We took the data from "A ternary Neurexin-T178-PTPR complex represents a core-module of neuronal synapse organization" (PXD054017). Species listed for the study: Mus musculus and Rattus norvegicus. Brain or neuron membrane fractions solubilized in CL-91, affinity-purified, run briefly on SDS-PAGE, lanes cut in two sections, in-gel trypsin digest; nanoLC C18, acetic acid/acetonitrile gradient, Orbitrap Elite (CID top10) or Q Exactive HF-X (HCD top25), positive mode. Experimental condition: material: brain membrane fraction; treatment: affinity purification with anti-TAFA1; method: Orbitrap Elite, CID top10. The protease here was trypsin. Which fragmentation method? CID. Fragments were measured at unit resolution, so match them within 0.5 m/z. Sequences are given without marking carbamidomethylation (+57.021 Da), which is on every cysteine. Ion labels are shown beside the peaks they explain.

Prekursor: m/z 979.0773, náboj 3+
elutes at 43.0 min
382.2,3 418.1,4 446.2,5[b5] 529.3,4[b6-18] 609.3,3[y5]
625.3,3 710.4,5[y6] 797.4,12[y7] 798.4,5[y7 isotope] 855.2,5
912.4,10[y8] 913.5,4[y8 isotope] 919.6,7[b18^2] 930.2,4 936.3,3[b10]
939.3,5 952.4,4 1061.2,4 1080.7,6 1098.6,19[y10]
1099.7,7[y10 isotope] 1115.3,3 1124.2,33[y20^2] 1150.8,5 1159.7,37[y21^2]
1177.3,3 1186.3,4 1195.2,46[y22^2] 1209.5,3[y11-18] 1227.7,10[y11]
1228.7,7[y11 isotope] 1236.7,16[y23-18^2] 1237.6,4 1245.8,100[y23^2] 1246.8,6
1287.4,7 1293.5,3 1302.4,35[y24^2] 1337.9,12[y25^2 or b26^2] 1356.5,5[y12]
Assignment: M[+15.9949]GGAITAASCNHSSSMEEGEDSTFVTSR 99%
Molecular formula: C115H183N35O49S3
Calculated monoisotopic mass: 2934.2066 Da
Intensity explained: 84%
Backbone bonds with an ion: 13 of 27
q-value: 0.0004
Source protein: Leucine zipper protein 1 (Luzp1, Q8R4U7)
Precursor neutral mass: 2934.210 Da
Order taken from the database: M1-A4, S9-C10, N11-M16, G19-E20, F24-R28